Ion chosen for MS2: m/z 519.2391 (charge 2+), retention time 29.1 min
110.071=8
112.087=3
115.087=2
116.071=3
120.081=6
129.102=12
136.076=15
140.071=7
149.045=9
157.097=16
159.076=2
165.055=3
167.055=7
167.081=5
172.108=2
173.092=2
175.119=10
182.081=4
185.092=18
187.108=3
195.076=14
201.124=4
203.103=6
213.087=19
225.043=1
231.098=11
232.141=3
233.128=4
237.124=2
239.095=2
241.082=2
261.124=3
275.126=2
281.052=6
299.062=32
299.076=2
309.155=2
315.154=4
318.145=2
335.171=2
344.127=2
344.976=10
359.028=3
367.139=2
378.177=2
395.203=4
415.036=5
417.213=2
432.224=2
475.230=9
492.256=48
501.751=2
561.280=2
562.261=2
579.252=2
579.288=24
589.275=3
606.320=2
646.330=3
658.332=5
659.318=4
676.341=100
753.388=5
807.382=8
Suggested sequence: ETMPSPYGR [firm]
Modifications: none
Monoisotopic mass: 1036.4648 Da
Precursor error: -1.1 ppm
Share of listed intensity explained: 64%
Bond coverage: 7 of 8
Protein match: DNA topoisomerase 2-beta (TOP2B, Q02880)
Taxon: Homo sapiens
Precursor neutral mass: 1036.464 Da
Annotation: 175.119 -> y1; 232.141 -> y2; 395.203 -> y3; 492.256 -> y4; 579.288 -> y5; 676.341 -> y6; 807.382 -> y7; 231.098 -> b2; 378.177 -> y3-NH3; 475.230 -> y4-NH3; 561.280 -> y5-H2O; 562.261 -> y5-NH3; 658.332 -> y6-H2O; 659.318 -> y6-NH3; 213.087 -> b2-H2O; 344.127 -> b3-H2O; 203.103 -> a2; 157.097 -> internal PS-CO; 167.081 -> internal PS-H2O; 185.092 -> internal PS; 233.128 -> internal PY-CO; 261.124 -> internal PY; 318.145 -> internal PYG; 112.087 -> immonium R-NH3; 136.076 -> immonium Y

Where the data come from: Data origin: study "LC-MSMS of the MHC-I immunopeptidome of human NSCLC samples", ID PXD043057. This sample is of Homo sapiens origin. Conditions of this sample: material: lung tumor tissue; clinical group: non-small cell lung carcinoma; extract: MHC class I immunoprecipitation (W6/32), eluted peptides. Sample preparation did not include digestion with a protease. The mass spectrometer used for acquisition was orbitrap.